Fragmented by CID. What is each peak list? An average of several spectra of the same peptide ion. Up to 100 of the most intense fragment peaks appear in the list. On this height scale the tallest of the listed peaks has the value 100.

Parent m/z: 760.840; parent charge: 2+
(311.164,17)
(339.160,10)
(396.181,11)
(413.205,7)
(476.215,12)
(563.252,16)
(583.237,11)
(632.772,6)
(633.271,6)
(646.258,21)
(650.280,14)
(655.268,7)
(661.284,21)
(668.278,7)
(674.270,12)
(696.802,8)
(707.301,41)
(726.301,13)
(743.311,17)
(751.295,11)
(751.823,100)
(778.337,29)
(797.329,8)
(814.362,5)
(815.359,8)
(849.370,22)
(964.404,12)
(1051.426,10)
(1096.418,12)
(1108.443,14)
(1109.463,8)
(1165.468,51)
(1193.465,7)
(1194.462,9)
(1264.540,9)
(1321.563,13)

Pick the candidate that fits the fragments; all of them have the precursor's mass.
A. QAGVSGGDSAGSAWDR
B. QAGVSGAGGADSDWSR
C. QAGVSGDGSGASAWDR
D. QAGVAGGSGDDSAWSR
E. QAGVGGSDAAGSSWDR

E. b and y ions matched: 10 for A, 9 for B, 9 for C, 7 for D and 19 for E.

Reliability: 99%
Interpreted peaks: {"b4-17": 339.160, "b5-17": 396.181, "b5": 413.205, "y3": 476.215, "y4": 563.252, "y12^2": 583.237, "y13^2": 632.772, "y13^2+i": 633.271, "y5": 650.280, "b8-17": 655.268, "y14^2": 661.284, "y15^2": 696.802, "y6": 707.301, "b9-17": 726.301, "b9": 743.311, "precursor-18^2": 751.823, "y7": 778.337, "b10-17": 797.329, "b10": 814.362, "y8": 849.370, "y9": 964.404, "y10": 1051.426, "y11": 1108.443, "y11+i": 1109.463, "y12": 1165.468, "y13": 1264.540, "y14": 1321.563}